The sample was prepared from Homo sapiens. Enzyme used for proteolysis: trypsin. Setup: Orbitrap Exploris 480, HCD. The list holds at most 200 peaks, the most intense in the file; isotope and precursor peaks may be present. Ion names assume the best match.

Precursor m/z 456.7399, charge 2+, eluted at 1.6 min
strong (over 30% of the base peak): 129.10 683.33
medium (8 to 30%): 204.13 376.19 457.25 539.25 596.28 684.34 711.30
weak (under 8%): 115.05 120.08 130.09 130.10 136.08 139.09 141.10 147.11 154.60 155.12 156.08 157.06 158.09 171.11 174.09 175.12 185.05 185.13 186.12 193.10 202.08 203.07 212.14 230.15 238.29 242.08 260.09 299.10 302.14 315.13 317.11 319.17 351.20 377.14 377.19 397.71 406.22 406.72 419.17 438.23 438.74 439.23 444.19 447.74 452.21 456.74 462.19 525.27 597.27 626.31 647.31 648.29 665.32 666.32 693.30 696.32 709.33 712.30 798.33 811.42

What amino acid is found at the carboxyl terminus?
Lysine, i.e. K.

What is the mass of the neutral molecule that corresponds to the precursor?
Applying (m/z − 1.00728) × 2 yields 911.465 Da.

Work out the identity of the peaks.
y1 at 147.11; y2 at 204.13; y3 at 351.20; y4 at 438.23; y5 at 525.27; y6 at 626.31; y7 at 683.33; y8 at 811.42; y8 2+ at 406.22; b2 at 230.15; y1-H2O at 129.10; y1-NH3 at 130.09; y2-H2O at 186.12; y7-H2O at 665.32; y8-NH3 2+ at 397.71; b2-H2O at 212.14; p-H2O 2+ at 447.74; p 2+ at 456.74; imm. F at 120.08; y1-H2O isotope at 130.10; y8 2+ isotope at 406.72; y4 isotope at 439.23; y7-H2O isotope at 666.32; y7 isotope at 684.34

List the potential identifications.
TKGTSSFGK [0.99]
Probable co-eluting peptide: GGSDGYGSGR/2 at m/z 456.69, with b2 at 115.05; y1 at 175.12; b3 at 202.08; b4 at 317.11; y3 at 319.17; y4 at 376.19; y5 at 539.25; y6 at 596.28; y7 at 711.30; y8 at 798.33